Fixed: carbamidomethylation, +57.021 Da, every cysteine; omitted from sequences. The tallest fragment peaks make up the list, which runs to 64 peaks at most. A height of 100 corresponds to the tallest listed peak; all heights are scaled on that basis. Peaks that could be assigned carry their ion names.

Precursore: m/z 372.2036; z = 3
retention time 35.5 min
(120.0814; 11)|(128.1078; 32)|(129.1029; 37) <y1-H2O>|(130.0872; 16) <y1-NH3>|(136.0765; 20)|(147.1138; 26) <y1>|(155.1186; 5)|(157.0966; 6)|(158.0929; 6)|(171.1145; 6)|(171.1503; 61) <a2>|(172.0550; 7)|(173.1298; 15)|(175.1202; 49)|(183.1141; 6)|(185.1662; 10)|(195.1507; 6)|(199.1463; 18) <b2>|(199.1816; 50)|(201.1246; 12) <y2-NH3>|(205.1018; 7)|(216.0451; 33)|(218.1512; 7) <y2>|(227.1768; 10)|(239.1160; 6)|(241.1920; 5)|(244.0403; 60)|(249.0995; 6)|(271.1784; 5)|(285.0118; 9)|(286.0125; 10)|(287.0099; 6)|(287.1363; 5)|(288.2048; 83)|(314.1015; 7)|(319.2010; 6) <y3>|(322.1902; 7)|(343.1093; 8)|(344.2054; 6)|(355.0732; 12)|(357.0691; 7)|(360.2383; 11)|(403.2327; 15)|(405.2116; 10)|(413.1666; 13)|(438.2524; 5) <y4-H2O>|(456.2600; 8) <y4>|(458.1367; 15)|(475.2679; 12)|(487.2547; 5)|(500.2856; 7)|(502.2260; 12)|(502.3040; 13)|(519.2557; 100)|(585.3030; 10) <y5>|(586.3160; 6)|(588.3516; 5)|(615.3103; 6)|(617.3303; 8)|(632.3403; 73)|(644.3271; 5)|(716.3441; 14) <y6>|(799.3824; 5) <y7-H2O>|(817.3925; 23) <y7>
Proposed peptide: VVVTMEHTAK
Estimated confidence: secure, 99%
PTMs: none | Chemical formula: C48H83N13O15S | Precursor mass error: +3.3 ppm | Bond coverage: 8 of 9 | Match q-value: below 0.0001 | Residues the ladder does not order: none

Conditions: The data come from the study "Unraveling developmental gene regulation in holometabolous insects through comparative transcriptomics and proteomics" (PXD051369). The sample originates from Bombyx mori. Recorded for this sample: material: whole animal; time: egg, freshly laid (white); stage: egg. The proteins had been digested by trypsin. Fragmentation by HCD; spectra measured on Orbitrap Exploris 480.